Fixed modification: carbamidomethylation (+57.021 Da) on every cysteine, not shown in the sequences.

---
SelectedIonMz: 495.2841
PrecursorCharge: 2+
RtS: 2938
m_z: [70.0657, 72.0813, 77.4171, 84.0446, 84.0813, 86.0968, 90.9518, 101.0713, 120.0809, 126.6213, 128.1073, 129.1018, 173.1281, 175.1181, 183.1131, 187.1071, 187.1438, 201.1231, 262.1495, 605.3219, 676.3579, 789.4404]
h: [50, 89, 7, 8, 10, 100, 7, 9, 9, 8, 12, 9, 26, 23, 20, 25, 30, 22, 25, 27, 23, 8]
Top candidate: VTLATLESR (prob. 99%)
Elemental formula: C42H76N12O15; Theoretical neutral mass: 988.5553 Da; Error: -1.7 ppm; Intensity explained: 68%; Cleavages seen: 5 of 8; Measured neutral mass: 988.554 Da
Peak labels: 72.0813: immonium V, 84.0446: immonium E-H2O, 86.0968: immonium L/I, 173.1281: a2, 175.1181: y1, 183.1131: b2-H2O, 201.1231: b2, 262.1495: y2, 605.3219: y5, 676.3579: y6, 789.4404: y7

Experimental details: In terms of species, the sample is from Microbacterium sp. LEw-1055. Protease used: trypsin. The mass spectrometer was Q Exactive HF.